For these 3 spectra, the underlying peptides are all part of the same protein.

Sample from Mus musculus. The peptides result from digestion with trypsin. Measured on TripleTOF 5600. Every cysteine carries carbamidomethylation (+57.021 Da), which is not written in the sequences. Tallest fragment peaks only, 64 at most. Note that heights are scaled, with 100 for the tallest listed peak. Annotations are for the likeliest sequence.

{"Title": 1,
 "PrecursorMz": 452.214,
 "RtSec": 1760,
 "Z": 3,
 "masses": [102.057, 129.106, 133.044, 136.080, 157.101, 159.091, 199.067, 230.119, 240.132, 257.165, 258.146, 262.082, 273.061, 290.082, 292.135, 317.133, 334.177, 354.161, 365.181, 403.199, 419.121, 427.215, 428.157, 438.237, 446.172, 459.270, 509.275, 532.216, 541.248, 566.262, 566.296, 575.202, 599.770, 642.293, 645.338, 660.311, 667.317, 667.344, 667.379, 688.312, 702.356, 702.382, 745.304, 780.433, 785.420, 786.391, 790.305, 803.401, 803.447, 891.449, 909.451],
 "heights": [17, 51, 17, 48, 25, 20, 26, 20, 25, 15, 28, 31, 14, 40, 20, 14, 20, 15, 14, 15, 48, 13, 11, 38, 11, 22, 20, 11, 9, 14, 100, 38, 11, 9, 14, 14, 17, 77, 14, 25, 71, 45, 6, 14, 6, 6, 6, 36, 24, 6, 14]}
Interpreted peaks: 438.237: y3 +YQK; 509.275: y4 +A; 566.296: y5 +G; 667.344: y6 +T; 334.177: y6++; 780.433: y7 +I; 599.770: y10++ +CEE; 317.133: b3 +GVC; 446.172: b4 +E; 258.146: y2-NH3; 891.449: y8-H2O; 428.157: b4-H2O; 133.044: imm. C(cam)
Leading candidate: GVCEEITGAYQK
Reliability: confident, 99%

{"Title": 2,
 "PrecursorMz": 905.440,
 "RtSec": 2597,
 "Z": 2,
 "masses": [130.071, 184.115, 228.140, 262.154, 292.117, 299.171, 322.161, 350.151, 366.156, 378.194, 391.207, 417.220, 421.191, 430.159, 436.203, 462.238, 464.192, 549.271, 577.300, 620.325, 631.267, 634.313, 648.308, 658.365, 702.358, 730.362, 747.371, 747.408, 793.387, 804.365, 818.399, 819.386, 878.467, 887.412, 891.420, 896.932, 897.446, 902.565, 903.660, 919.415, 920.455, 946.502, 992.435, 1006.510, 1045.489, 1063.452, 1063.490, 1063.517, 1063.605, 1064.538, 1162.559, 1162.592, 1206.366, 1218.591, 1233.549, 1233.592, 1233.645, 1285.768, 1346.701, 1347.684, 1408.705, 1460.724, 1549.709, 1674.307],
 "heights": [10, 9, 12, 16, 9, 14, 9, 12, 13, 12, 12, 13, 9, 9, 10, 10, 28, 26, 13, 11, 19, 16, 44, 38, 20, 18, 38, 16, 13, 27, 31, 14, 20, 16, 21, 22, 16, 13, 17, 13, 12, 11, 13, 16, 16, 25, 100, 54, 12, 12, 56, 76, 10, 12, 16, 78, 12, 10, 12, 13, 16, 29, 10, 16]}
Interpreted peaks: 262.154: y2 +SR; 658.365: y5 +PWL; 818.399: y6 +C; 1063.490: y9 +GST; 1162.559: y10 +V; 1233.592: y11 +A; 1346.701: y12 +L; 1460.724: y13 +N; 350.151: b2 +WY; 464.192: b3 +N; 648.308: b5 +LA; 747.371: b6 +V; 891.420: b8 +GS; 1045.489: y9-H2O; 730.362: b6-NH3; 322.161: a2; 436.203: a3; 896.932: precursor-NH3++; 299.171: int(NLA)
Leading candidate: WYNLAVGSTCPWLSR
Reliability: confident, 99%

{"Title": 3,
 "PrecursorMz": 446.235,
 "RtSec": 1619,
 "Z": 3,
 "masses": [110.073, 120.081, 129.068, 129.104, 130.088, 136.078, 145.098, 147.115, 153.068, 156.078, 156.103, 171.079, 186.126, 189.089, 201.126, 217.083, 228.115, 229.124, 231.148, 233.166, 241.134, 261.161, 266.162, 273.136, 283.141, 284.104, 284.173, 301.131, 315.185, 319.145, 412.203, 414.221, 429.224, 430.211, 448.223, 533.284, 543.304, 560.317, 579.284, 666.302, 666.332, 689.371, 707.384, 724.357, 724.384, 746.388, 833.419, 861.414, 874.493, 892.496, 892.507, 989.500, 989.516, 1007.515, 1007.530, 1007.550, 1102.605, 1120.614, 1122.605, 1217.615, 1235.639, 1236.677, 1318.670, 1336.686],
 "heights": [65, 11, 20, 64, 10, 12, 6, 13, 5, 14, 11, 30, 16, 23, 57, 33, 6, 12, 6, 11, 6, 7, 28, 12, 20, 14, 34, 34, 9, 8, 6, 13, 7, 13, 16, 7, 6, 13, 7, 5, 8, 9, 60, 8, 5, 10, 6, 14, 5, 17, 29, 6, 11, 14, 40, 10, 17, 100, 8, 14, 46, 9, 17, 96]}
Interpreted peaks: 147.115: y1 +K; 284.173: y2 +H; 560.317: y4 +LY; 707.384: y5 +F; 892.507: y7 +GK; 1007.530: y8 +D; 1120.614: y9 +I; 1235.639: y10 +D; 217.083: b2 +TD; 129.104: y1-H2O; 130.088: y1-NH3; 266.162: y2-H2O; 429.224: y3-H2O; 430.211: y3-NH3; 989.516: y8-H2O; 1102.605: y9-H2O; 1217.615: y10-H2O; 189.089: a2; 1336.686: precursor; 233.166: int(FL-CO); 261.161: int(FL); 273.136: int(YH-CO); 301.131: int(YH); 110.073: imm. H; 120.081: imm. F; 136.078: imm. Y
Leading candidate: TDIDGKFLYHK
Reliability: confident, 99%

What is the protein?
Protein AMBP (Ambp, Q07456).

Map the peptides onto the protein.
WYNLAVGSTCPWLSR (43-57), GVCEEITGAYQK (88-99), TDIDGKFLYHK (100-110).

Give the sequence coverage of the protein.
They cover 38 of 349 residues (11%).